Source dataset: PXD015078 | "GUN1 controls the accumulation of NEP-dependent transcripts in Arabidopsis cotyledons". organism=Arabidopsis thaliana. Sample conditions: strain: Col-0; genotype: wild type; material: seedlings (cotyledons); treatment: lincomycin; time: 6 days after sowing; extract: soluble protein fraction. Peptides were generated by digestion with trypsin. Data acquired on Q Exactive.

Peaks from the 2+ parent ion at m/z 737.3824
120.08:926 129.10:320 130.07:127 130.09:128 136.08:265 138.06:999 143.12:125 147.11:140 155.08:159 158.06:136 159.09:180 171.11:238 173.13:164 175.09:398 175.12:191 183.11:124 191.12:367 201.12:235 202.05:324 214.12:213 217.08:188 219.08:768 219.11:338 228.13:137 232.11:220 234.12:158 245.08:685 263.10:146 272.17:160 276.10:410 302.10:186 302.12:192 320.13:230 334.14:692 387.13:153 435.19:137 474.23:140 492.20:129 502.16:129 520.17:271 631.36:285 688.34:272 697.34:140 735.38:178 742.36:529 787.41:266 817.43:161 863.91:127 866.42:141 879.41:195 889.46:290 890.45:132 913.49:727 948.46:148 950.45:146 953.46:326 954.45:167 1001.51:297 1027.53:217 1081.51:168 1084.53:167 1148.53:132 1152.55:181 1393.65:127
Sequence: VAFENPNAPVYPR
Conf.: 0.99
PTMs: none; Error: +6.1 ppm; Bond coverage: 6 of 12; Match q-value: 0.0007; Stretches of unproven order: V1-A2, F3-E4, P6-A8, P9-Y11
Annotation:
* 120.08 = immonium F
* 136.08 = immonium Y
* 143.12 = a2
* 171.11 = b2
* 175.12 = y1
* 272.17 = y2
* 631.36 = y5
* 913.49 = y8
* 1027.53 = y9